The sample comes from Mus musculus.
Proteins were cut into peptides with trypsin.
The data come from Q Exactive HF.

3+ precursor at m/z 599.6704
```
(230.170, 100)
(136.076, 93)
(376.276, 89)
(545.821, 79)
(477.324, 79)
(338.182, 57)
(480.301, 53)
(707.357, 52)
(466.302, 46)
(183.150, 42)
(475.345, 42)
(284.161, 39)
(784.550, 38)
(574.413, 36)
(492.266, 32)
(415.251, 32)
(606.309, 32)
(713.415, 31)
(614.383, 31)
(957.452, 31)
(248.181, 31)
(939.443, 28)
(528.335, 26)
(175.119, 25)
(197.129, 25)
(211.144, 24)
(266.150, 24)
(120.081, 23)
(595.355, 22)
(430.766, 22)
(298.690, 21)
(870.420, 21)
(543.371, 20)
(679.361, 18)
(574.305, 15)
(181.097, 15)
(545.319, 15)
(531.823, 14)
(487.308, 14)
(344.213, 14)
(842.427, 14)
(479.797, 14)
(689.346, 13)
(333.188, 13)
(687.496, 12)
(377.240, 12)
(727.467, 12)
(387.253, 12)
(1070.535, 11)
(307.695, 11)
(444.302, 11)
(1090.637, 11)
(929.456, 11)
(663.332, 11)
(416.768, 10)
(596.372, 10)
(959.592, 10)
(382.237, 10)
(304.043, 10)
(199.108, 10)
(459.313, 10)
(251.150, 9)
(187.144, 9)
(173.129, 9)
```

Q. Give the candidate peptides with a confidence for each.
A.
1. [TMT6plex]-FDNTYSLLHTK[TMT6plex], 0.99

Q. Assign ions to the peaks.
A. 376.276 -> y1 +K[TMT6plex] | 477.324 -> y2 +T | 614.383 -> y3 +H | 307.695 -> y3++ | 727.467 -> y4 +L | 1090.637 -> y7 +YSL | 377.240 -> b1 +[TMT6plex]-F | 492.266 -> b2 +D | 606.309 -> b3 +N | 707.357 -> b4 +T | 870.420 -> b5 +Y | 957.452 -> b6 +S | 1070.535 -> b7 +L | 459.313 -> y2-H2O | 596.372 -> y3-H2O | 298.690 -> y3-H2O++ | 689.346 -> b4-H2O | 939.443 -> b6-H2O | 679.361 -> a4 | 842.427 -> a5 | 929.456 -> a6 | 251.150 -> internal-LH | 120.081 -> F immonium | 136.076 -> Y immonium | 230.170 -> intact tag

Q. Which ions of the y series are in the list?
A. y1, y2, y3, y4 and y7.

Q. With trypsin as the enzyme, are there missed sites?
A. Zero missed sites.